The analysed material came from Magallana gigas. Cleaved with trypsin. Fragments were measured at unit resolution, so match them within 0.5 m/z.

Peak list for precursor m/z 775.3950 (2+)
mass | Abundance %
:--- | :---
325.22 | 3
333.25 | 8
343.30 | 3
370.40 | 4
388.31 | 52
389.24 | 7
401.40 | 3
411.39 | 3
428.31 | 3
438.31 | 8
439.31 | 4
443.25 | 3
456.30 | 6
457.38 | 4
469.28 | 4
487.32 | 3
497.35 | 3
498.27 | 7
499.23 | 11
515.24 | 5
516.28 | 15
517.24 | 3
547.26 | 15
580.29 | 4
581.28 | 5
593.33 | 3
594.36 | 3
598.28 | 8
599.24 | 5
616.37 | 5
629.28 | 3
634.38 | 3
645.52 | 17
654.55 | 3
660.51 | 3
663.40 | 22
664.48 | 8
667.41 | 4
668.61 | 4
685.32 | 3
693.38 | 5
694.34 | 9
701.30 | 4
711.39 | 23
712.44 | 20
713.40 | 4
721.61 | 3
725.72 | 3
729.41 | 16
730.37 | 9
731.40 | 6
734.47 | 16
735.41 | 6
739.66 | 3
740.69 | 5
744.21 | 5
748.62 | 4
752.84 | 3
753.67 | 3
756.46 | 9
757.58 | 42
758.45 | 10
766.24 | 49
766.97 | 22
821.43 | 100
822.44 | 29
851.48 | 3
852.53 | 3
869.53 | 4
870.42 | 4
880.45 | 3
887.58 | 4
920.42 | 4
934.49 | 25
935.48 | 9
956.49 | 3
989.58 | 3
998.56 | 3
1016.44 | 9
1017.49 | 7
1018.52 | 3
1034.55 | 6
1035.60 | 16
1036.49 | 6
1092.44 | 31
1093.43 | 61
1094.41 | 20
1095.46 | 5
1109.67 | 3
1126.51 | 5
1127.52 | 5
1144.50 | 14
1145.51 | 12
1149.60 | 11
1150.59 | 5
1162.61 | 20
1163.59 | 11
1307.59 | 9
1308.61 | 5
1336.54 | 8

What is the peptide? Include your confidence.
LEGTNTISAFQPGSK, very strong

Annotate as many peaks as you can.
- y(4), 388.31
- y(4) iso1, 389.24
- a(5), 487.32
- b(5)-18, 497.35
- y(5)-17, 499.23
- b(5), 515.24
- y(5), 516.28
- y(5) iso1, 517.24
- b(6)-18, 598.28
- b(6), 616.37
- y(6), 663.40
- y(6) iso1, 664.48
- b(7)-18, 711.39
- b(7), 729.41
- b(7) iso1, 730.37
- y(7), 734.47
- y(7) iso1, 735.41
- prec-18^2+, 766.24
- y(8), 821.43
- y(8) iso1, 822.44
- b(9)-18, 869.53
- b(9)-17, 870.42
- b(9), 887.58
- y(9), 934.49
- y(9) iso1, 935.48
- b(10)-18, 1016.44
- b(10), 1034.55
- y(10), 1035.60
- y(10) iso1, 1036.49
- b(11)-18, 1144.50
- b(11)-18 iso1, 1145.51
- y(11), 1149.60
- y(11) iso1, 1150.59
- b(11), 1162.61
- b(11) iso1, 1163.59
- y(13), 1307.59
- y(13) iso1, 1308.61

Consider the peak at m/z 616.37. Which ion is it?
That's b(6) at m/z 616.37, in other words the first 6 residues (LEGTNT), charge 1+.